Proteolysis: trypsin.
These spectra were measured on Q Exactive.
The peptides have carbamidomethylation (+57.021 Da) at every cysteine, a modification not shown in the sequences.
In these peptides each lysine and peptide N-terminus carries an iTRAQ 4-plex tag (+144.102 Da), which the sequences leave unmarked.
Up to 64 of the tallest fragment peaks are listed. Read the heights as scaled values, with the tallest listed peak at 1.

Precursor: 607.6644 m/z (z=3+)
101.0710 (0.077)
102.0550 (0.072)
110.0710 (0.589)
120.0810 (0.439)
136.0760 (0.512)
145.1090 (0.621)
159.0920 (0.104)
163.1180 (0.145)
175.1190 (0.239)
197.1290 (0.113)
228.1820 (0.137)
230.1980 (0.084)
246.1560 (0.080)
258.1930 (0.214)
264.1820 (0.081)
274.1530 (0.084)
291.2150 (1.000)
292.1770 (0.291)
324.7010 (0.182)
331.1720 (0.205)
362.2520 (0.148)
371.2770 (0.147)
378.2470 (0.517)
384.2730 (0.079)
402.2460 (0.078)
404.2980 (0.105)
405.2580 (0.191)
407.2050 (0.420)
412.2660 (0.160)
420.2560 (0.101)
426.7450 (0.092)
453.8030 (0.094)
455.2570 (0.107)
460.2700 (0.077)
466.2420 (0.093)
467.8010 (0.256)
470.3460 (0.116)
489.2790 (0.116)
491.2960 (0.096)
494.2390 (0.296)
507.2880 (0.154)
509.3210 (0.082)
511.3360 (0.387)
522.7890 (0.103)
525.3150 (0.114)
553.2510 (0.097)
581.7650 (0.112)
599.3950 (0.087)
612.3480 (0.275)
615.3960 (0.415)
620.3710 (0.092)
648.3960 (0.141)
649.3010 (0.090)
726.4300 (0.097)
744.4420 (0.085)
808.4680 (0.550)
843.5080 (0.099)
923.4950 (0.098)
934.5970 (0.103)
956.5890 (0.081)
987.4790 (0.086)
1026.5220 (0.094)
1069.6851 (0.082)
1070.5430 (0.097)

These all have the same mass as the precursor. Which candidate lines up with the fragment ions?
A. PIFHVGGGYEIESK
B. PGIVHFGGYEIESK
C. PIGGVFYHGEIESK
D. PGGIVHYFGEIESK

Chosen: B (PGIVHFGGYEIESK).

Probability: 0.99
Matched peaks:
* 291.22 = y1
* 378.25 = y2
* 507.29 = y3
* 620.37 = y4
* 1026.52 = y8
* 412.27 = b3
* 511.34 = b4
* 648.40 = b5
* 324.70 = b5++
* 426.75 = b7++
* 455.26 = b8++
* 489.28 = y3-H2O
* 384.27 = a3
* 102.06 = imm(E)
* 110.07 = imm(H)
* 120.08 = imm(F)
* 136.08 = imm(Y)
* 145.11 = intact tag